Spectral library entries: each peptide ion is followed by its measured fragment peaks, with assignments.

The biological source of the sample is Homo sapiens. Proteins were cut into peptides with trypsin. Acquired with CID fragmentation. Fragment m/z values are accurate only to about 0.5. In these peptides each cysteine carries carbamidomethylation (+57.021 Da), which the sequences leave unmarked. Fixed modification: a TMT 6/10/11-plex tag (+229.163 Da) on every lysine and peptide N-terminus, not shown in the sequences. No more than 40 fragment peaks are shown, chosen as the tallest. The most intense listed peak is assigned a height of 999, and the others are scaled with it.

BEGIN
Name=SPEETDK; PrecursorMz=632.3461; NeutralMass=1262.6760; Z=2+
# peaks
230.20 | 378; 287.32 | 40; 289.24 | 180 = a(1); 317.27 | 458 = b(1); 359.23 | 32 = y(1)-17;
375.52 | 41; 376.29 | 922 = y(1); 377.20 | 91 = y(1) M+1; 474.36 | 82 = y(6)^2+; 491.24 | 85 = y(2);
515.37 | 34 = a(3); 543.20 | 187 = b(3); 572.15 | 28; 592.28 | 272 = y(3); 610.40 | 98;
614.35 | 317; 617.38 | 115; 623.40 | 395 = p-18^2+; 644.38 | 35 = a(4); 672.20 | 180 = b(4);
673.24 | 30 = b(4) M+1; 703.24 | 35 = y(4)-18; 721.29 | 201 = y(4); 722.36 | 31 = y(4) M+1; 773.22 | 43 = b(5);
850.21 | 42 = y(5); 870.22 | 34 = b(6)-18; 888.48 | 882 = b(6); 906.53 | 112; 947.55 | 999 = y(6);
1034.59 | 179; 1073.52 | 31; 1088.35 | 29; 1089.38 | 32; 1091.36 | 37;
1105.37 | 116; 1106.42 | 215; 1107.41 | 107; 1108.39 | 249; 1109.57 | 205
END
Posterior probability: 0.99

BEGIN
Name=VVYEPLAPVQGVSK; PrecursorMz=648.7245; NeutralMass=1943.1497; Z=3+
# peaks
244.12 | 74; 325.23 | 157; 374.26 | 76 = y(5)^2+; 376.22 | 437 = y(1); 377.20 | 129 = y(1) M+1;
409.32 | 99 = b(5)^2+; 415.71 | 155; 463.24 | 921 = y(2); 464.25 | 224 = y(2) M+1; 465.82 | 81 = b(6)^2+;
472.52 | 999 = y(7)^2+; 477.21 | 343; 501.49 | 225 = b(7)^2+; 508.32 | 78; 536.73 | 110;
562.24 | 113 = y(3); 568.18 | 79; 599.50 | 127 = b(9)^2+; 613.08 | 92 = y(10)^2+; 619.15 | 424 = y(4);
620.46 | 181; 631.09 | 153; 632.30 | 175; 637.08 | 172; 639.96 | 211;
692.27 | 502 = b(11)^2+; 721.19 | 75; 731.26 | 98; 741.80 | 686 = b(12)^2+; 747.35 | 88 = y(5);
752.48 | 163; 785.17 | 268 = b(13)^2+; 786.25 | 276; 830.42 | 170; 931.33 | 77;
943.39 | 128 = y(7); 944.42 | 105; 1001.43 | 439 = b(7); 1002.62 | 796; 1025.39 | 150
END
Posterior probability: 0.99

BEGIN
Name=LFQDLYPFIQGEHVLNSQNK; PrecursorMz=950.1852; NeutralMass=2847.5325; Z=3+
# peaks
376.28 | 163 = y(1); 490.22 | 147 = y(2) or b(2); 618.26 | 108 = y(3) or b(3); 705.45 | 179 = y(4); 733.29 | 217 = b(4);
734.35 | 162; 819.33 | 273 = y(5); 846.35 | 170 = b(5); 871.73 | 104 = y(13)^2+; 888.22 | 121;
896.04 | 117; 901.54 | 170; 909.60 | 494 = b(13)^2+; 910.90 | 167; 912.29 | 115;
915.34 | 165 = y(6)-17; 918.67 | 118; 920.77 | 263 = y(14)^2+; 922.76 | 101; 926.73 | 115;
929.51 | 119; 932.85 | 999; 934.68 | 136; 935.69 | 128; 938.87 | 131;
941.52 | 185; 959.36 | 131 = b(14)^2+; 1009.44 | 343 = b(6); 1010.73 | 298; 1015.62 | 146 = b(15)^2+;
1031.41 | 152 = y(7); 1032.49 | 202; 1072.75 | 150 = b(16)^2+; 1073.71 | 166; 1103.89 | 159;
1162.43 | 148; 1167.50 | 162; 1168.55 | 153 = y(8); 1253.86 | 135 = y(19)^2+; 1681.88 | 114
END
Posterior probability: 0.99